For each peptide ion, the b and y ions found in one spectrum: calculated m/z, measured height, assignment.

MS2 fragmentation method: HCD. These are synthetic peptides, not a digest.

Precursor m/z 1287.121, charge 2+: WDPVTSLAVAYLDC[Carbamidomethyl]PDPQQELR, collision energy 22
175.119	18	y_1+
417.246	11	y_3+
545.304	11	y_4+
770.416	100	y_6+
799.398	42	b_7+
870.436	47	b_8+
969.504	98	b_9+
982.495	79	y_8+
1040.541	75	b_10+
1136.568	15	y_20++
1142.526	68	y_9+
1203.604	66	b_11+
1257.553	82	y_10+
1316.688	44	b_12+
1370.637	66	y_11+
1431.715	17	b_13+
1533.700	58	y_12+
1604.737	71	y_13+
1774.843	15	y_15+

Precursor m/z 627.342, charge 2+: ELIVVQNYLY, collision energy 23
182.081	100	y_1+
243.134	16	b_2+
295.165	44	y_2+
356.218	17	b_3+
455.286	17	b_4+
458.229	3	y_3+
554.355	15	b_5+
572.271	6	y_4+
682.413	8	b_6+
700.330	20	y_5+
796.456	39	b_7+
799.398	9	y_6+
898.467	9	y_7+
959.520	97	b_8+
1072.604	37	b_9+

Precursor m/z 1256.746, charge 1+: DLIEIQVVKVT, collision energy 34
219.134	1	y_2+
229.118	24	b_2+
342.202	44	b_3+
347.229	12	y_3+
446.297	6	y_4+
471.245	100	b_4+
545.366	3	y_5+
584.329	43	b_5+
673.424	4	y_6+
712.388	28	b_6+
786.508	2	y_7+
811.456	33	b_7+
910.524	8	b_8+
915.551	1	y_8+
1038.619	1	b_9+
1137.688	19	b_10+

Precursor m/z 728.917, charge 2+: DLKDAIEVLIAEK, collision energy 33
147.113	43	y_1+
229.118	11	b_2+
276.155	37	y_2+
347.193	100	y_3+
357.213	12	b_3+
393.206	1	b_7++
442.740	11	b_8++
460.277	40	y_4+
472.240	40	b_4+
499.282	14	b_9++
543.277	32	b_5+
555.824	3	b_10++
573.361	30	y_5+
614.861	92	y_11++
656.361	28	b_6+
671.403	28	y_12++
672.429	19	y_6+
785.404	20	b_7+
801.472	51	y_7+
884.472	34	b_8+
914.556	47	y_8+
985.593	40	y_9+
997.556	36	b_9+
1100.620	92	y_10+
1110.641	8	b_10+
1181.678	5	b_11+
1228.715	16	y_11+
1310.720	2	b_12+

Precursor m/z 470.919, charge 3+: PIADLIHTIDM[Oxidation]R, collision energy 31
175.119	25	y_1+
211.144	71	b_2+
282.181	16	b_3+
322.154	100	y_2+
380.721	20	b_7++
394.690	53	y_6++
397.208	36	b_4+
431.245	8	b_8++
437.181	10	y_3+
451.232	5	y_7++
507.774	11	y_8++
510.292	34	b_5+
545.301	14	b_10++
550.265	24	y_4+
565.287	17	y_9++
600.806	93	y_10++
623.376	11	b_6+
651.313	59	y_5+
657.348	48	y_11++
788.372	49	y_6+
901.456	7	y_7+